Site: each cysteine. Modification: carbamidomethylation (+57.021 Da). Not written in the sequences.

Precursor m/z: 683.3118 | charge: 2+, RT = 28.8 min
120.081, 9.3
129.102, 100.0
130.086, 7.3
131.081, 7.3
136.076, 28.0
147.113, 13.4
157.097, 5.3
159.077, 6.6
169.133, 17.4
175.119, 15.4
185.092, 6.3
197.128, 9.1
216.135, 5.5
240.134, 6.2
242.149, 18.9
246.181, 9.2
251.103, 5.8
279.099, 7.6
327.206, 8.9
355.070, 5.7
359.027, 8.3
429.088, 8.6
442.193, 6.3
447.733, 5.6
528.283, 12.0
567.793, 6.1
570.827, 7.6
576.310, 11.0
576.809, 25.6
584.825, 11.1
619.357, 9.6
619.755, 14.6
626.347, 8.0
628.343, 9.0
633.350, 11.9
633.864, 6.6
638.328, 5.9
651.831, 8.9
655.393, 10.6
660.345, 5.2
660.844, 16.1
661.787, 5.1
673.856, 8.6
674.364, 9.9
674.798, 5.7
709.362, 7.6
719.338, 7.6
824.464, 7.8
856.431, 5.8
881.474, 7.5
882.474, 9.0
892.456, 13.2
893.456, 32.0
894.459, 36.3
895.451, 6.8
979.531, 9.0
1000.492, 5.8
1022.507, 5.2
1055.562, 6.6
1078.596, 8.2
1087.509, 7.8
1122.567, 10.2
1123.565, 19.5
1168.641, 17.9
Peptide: YDSGSFATQAYR (0.90)
Mods: none
Matched intensity: 14%
Bond coverage: 6 of 11
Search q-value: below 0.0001
From protein: Putative monooxygenase p33MONOX (KIAA1191, Q96A73)
Residues: 234-245
Organism: Homo sapiens
Order taken from the database: Y1-D2, G4-S5, T8-Y11
Peak identities: 120.081 [imm F] | 136.076 [imm Y] | 175.119 [y1] | 251.103 [a2] | 279.099 [b2] | 638.328 [y5] | 674.798 [p-NH3++] | 709.362 [y6] | 856.431 [y7] | 1000.492 [y9] | 1087.509 [y10]

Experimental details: The sample derives from Homo sapiens. The sample: run type: blank. Proteolytic enzyme: trypsin. Instrument = Q Exactive HF; fragmentation = HCD.